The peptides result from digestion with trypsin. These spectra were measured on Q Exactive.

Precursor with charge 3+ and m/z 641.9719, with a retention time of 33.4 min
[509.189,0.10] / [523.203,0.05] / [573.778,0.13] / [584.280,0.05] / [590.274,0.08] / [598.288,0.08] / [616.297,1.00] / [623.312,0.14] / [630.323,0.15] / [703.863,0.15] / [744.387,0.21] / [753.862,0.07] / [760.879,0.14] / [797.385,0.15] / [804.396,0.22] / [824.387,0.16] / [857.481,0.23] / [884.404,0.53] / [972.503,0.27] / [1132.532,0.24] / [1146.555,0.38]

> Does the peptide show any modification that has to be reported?
Yes; carbamidomethylation on C3 and propionamide on C8.

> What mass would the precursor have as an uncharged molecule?
1922.894 Da, the result of (m/z minus 1.00728) times 3.

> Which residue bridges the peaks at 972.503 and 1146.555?
Spacing 174.052 -> cysteine (C) with propionamide, residue mass 174.046.

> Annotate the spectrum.
616.297 -> y6+, 744.387 -> y7+, 857.481 -> y8+, 972.503 -> y9+, 1146.555 -> y10+, 573.778 -> y10++, 630.323 -> y11++, 703.863 -> y12++, 760.879 -> y13++, 804.396 -> y14++, 884.404 -> y15++, 598.288 -> y6-H2O+, 509.189 -> int C[Carbamidomethyl]SNF

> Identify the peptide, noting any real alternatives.
GVC[Carbamidomethyl]SNFLC[Propionamide]DLKPGDEAK
Reliability: fairly confident
Not ruled out: none close